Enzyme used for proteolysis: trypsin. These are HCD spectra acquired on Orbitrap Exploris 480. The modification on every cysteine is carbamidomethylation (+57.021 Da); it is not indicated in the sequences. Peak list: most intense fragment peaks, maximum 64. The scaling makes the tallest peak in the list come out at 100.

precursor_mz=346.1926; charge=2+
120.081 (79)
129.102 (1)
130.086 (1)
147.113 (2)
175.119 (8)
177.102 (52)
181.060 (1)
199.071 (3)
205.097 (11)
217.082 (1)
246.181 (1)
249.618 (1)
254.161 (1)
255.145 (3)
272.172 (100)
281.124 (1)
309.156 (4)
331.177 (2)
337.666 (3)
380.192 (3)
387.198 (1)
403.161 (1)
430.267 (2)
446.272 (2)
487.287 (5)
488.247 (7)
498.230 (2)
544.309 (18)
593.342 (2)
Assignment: FGGPSVK
Estimated probability: 99%
Alternative assignments: none
Modified residues: none
Elemental formula: C32H50N8O9
Error: +0.8 ppm
Backbone bonds with an ion: 5 of 6
Precursor neutral mass: 690.371 Da
Stretches of unproven order: P4-S5
Assignments:
120.081 (79) = imm(F)
129.102 (1) = y1-18
130.086 (1) = y1-17
147.113 (2) = y1
175.119 (8) = ?
177.102 (52) = a2
181.060 (1) = ?
199.071 (3) = ?
205.097 (11) = b2
217.082 (1) = ?
246.181 (1) = y2
249.618 (1) = ?
254.161 (1) = ?
255.145 (3) = ?
272.172 (100) = ?
281.124 (1) = ?
309.156 (4) = ?
331.177 (2) = ?
337.666 (3) = ?
380.192 (3) = ?
387.198 (1) = ?
403.161 (1) = ?
430.267 (2) = y4
446.272 (2) = ?
487.287 (5) = y5
488.247 (7) = ?
498.230 (2) = ?
544.309 (18) = y6
593.342 (2) = ?